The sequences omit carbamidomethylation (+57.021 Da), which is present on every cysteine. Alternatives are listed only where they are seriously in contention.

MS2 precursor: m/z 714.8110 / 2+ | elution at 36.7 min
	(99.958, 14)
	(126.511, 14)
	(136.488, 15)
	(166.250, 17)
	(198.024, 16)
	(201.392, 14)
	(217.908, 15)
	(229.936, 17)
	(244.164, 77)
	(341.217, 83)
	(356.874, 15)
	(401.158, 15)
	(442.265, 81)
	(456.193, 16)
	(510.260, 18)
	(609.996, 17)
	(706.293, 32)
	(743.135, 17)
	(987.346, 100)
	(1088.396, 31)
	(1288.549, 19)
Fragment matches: y2+ (244.164), y3+ (341.217), y4+ (442.265), b8+ (987.346), b9+ (1088.396), prec-NH3++ (706.293)
Sequence: NDCNDRPDTPPK - 90%
Monoisotopic mass: 1427.6099 Da
Explained intensity: 63%
Bond coverage: 3 of 11
Protein match: VWFC domain-containing protein (TRIADDRAFT_64394, B3SCG0)
Precursor neutral mass: 1427.607 Da

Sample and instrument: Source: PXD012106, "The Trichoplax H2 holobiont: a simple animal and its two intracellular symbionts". Species: Trichoplax sp. H2. The sample: material: whole animals. Enzyme: trypsin. Spectra from Q Exactive, fragmentation method HCD.